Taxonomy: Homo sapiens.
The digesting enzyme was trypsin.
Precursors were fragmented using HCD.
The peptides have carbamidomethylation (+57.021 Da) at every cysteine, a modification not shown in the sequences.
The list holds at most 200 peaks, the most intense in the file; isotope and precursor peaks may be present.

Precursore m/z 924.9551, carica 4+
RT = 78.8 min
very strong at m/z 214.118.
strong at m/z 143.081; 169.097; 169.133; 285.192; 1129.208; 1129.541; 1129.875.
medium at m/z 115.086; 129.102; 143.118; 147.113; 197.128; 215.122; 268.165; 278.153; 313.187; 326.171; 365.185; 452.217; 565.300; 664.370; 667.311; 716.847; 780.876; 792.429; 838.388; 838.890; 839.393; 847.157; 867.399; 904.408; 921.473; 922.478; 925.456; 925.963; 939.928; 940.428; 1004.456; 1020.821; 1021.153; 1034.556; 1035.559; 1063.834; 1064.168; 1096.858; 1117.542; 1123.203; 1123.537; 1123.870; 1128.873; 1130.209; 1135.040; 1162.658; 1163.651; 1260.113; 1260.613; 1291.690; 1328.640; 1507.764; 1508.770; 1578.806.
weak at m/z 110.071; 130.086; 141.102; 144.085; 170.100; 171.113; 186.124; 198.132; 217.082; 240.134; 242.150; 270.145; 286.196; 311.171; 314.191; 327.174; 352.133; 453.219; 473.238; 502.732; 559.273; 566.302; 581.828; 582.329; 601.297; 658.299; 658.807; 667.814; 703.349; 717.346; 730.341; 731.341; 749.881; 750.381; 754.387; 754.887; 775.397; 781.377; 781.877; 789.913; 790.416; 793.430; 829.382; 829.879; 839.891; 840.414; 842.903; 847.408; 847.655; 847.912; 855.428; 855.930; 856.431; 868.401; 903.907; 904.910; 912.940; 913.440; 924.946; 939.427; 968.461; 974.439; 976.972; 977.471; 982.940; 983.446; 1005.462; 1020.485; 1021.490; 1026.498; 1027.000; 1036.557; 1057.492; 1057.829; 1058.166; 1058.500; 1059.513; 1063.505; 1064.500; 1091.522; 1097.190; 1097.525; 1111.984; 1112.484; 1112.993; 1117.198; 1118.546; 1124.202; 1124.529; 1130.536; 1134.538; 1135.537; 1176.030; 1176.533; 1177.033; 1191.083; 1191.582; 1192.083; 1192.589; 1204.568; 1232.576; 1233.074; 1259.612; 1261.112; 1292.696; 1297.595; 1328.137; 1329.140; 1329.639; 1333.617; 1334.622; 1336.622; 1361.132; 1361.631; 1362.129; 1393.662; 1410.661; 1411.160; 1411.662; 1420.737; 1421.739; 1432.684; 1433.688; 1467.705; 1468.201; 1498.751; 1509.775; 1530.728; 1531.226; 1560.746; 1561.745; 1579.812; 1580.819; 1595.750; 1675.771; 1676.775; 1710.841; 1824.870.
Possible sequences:
1. AAAVPVEFQEHHLSEVQN[+0.9840]MASEEKLEQVLSSMK: high, 98%
Modifications: deamidation on N18
Formula: C159H254N42O55S2
Backbone bonds with an ion: 27 of 32
Stretches of unproven order: P5-V6, F8-E10, S14-E15
Annotated peaks:
ion	m/z
imm H	110.071
a2	115.086
y1-H2O	129.102
y1-NH3	130.086
b2	143.081
internal AV-CO	143.118
b2 M+1	144.085
y1	147.113
internal VP-CO	169.133
internal AV	171.113
a3	186.124
internal VP	197.128
internal VP M+1	198.132
b3	214.118
b3 M+1	215.122
internal SE	217.082
internal AAV	242.150
internal AVP	268.165
y2	278.153
a4	285.192
a4 M+1	286.196
b4	313.187
b4 M+1	314.191
internal PVE	326.171
internal PVE M+1	327.174
y3	365.185
y4	452.217
y4 M+1	453.219
internal PVEF	473.238
y5	565.300
y5 M+1	566.302
y10^2	581.828
y10^2 M+1	582.329
internal PVEFQ	601.297
y6	664.370
internal PVEFQE	730.341
internal PVEFQE M+1	731.341
b14-H2O^2	749.881
b14-H2O^2 M+1	750.381
y13^2	754.387
y13^2 M+1	754.887
y7-NH3	775.397
y7	792.429
y7 M+1	793.430
y15^2	855.428
y15^2 M+1	855.930
y15^2 M+2	856.431
y16^2	912.940
y16^2 M+1	913.440
y8	921.473
y8 M+1	922.478
y17-NH3^2	968.461
y17^2	976.972
y17^2 M+1	977.471
y26^3	1020.485
y26^3 M+1	1020.821
y26^3 M+2	1021.153
y26^3 M+3	1021.490
y18^2	1026.498
y18^2 M+1	1027.000
y9	1034.556
y9 M+1	1035.559
y9 M+2	1036.557
y27^3	1063.505
y27^3 M+1	1063.834
y27^3 M+2	1064.168
y27^3 M+3	1064.500
y29^3	1128.873
y29^3 M+1	1129.208
y29^3 M+2	1129.541
y29^3 M+3	1129.875
y20^2	1134.538
y20^2 M+1	1135.040
y20^2 M+2	1135.537
y10	1162.658
y21^2	1191.083
y21^2 M+1	1191.582
y21^2 M+2	1192.083
y21^2 M+3	1192.589
y22^2	1259.612
y22^2 M+1	1260.113
y22^2 M+2	1260.613
y22^2 M+3	1261.112
y11	1291.690
y11 M+1	1292.696
y23^2	1328.137
y23^2 M+1	1328.640
y23^2 M+2	1329.140
y23^2 M+3	1329.639
y12	1420.737
y12 M+1	1421.739
b14-H2O	1498.751
y13	1507.764
y13 M+1	1508.770
y13 M+2	1509.775
y14	1578.806
y14 M+1	1579.812
y14 M+2	1580.819
y16	1824.870